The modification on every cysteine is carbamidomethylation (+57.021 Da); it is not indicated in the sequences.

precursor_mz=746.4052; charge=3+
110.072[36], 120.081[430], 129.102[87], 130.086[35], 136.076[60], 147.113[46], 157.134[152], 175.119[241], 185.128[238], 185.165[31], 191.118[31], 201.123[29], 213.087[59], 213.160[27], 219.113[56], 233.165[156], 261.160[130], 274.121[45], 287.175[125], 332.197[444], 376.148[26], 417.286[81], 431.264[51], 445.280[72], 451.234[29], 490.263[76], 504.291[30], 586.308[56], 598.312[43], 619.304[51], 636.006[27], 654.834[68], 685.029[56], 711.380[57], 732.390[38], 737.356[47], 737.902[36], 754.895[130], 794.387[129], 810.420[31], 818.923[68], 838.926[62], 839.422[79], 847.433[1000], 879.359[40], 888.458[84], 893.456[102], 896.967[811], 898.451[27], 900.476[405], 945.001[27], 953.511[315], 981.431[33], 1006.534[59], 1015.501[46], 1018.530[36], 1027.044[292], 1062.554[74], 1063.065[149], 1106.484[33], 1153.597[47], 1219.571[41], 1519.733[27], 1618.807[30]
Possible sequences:
1) LAFLVGQSIHRDPAIELS[Formyl]DK	probable, 85%
PTMs: formylation on S18
Error: +3.8 ppm
Matched intensity: 84%
Bond coverage: 16 of 19
Order not shown by the fragments: P13-A14, L17-D19
Fragment assignments: {"147.113": "y1", "490.263": "y4", "619.304": "y5", "732.390": "y6", "900.476": "y8", "1015.501": "y9", "586.308": "y10²⁺", "654.834": "y11²⁺", "711.380": "y12²⁺", "754.895": "y13²⁺", "818.923": "y14²⁺", "847.433": "y15²⁺", "896.967": "y16²⁺", "953.511": "y17²⁺", "636.006": "y17³⁺", "1027.044": "y18²⁺", "685.029": "y18³⁺", "1062.554": "y19²⁺", "185.128": "b2", "332.197": "b3", "445.280": "b4", "129.102": "y1-H2O", "130.086": "y1-NH3", "1153.597": "y10-H2O", "1618.807": "y14-H2O", "810.420": "y14-NH3²⁺", "838.926": "y15-NH3²⁺", "888.458": "y16-NH3²⁺", "945.001": "y17-NH3²⁺", "1018.530": "y18-NH3²⁺", "157.134": "a2", "417.286": "a4", "185.165": "internal-LV-CO", "191.118": "internal-AF-CO", "201.123": "internal-SI", "213.087": "internal-DP", "213.160": "internal-LV", "219.113": "internal-AF", "233.165": "internal-FL-CO", "261.160": "internal-FL", "110.072": "imm H", "120.081": "imm F", "839.422": "y15-NH3²⁺ M+1", "1063.065": "y19²⁺ M+1"}

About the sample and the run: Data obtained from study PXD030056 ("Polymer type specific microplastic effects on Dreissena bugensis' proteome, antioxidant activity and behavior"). Organism of origin: Dreissena rostriformis bugensis. Cleavage enzyme: trypsin. Instrument for these spectra: Q Exactive HF-X.